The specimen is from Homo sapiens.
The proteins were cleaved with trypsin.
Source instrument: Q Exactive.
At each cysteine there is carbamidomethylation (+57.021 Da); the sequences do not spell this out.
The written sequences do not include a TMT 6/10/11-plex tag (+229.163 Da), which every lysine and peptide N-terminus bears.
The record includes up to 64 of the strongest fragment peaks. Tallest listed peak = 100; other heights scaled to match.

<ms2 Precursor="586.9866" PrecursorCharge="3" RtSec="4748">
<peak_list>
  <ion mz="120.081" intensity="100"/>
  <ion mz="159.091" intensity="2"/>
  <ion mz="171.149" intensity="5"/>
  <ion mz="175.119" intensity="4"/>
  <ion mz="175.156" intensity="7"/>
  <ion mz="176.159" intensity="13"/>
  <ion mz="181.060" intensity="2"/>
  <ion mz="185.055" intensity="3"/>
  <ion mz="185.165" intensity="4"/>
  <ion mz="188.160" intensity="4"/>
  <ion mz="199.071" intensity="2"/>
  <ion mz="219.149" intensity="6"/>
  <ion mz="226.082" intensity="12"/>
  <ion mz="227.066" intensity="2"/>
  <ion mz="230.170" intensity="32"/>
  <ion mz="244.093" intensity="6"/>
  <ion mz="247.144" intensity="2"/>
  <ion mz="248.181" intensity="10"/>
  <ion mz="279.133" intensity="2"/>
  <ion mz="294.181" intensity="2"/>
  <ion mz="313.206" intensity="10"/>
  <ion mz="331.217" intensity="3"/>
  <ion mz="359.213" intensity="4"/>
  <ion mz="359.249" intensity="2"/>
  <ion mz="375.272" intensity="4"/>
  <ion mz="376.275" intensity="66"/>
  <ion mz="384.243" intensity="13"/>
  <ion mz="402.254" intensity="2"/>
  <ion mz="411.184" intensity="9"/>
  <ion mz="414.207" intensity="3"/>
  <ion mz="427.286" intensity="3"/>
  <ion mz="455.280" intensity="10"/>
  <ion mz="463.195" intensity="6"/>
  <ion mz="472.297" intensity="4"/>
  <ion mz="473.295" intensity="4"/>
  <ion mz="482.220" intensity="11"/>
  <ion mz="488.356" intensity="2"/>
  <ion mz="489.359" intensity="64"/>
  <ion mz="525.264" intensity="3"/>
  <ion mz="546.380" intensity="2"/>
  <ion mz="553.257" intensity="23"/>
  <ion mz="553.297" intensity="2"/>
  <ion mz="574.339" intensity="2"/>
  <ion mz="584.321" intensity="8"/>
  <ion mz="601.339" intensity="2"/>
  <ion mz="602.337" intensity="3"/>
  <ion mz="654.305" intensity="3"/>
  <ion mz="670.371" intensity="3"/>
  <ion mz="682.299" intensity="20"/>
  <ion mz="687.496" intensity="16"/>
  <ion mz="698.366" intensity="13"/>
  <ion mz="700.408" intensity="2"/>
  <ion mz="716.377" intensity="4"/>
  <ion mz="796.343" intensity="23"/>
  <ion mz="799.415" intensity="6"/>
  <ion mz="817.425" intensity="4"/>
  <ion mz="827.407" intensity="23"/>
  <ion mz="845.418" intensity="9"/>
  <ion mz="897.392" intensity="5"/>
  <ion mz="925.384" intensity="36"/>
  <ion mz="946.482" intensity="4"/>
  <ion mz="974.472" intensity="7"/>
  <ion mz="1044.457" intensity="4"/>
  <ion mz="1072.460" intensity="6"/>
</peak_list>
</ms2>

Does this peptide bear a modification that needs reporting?
Yes, this peptide carries phosphorylation on T1.

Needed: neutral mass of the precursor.
Taking the proton mass 1.00728 off the m/z and then multiplying by 3 gives 1757.938 Da.

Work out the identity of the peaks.
376.275 → y1
489.359 → y2
687.496 → y4
411.184 → b1
482.220 → b2
553.257 → b3
682.299 → b4
796.343 → b5
925.384 → b6
1072.460 → b7
359.249 → y1-NH3
384.243 → b2-H3PO4
455.280 → b3-H3PO4
584.321 → b4-H3PO4
698.366 → b5-H3PO4
827.407 → b6-H3PO4
974.472 → b7-H3PO4
525.264 → a3
654.305 → a4
897.392 → a6
1044.457 → a7
219.149 → internal-FV-CO
226.082 → internal-EN-H2O
244.093 → internal-EN
247.144 → internal-FV
120.081 → imm. F
230.170 → intact tag

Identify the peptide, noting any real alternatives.
T[Phospho]AAENEFVVLK
Posterior probability: 0.99
Close rivals: none in contention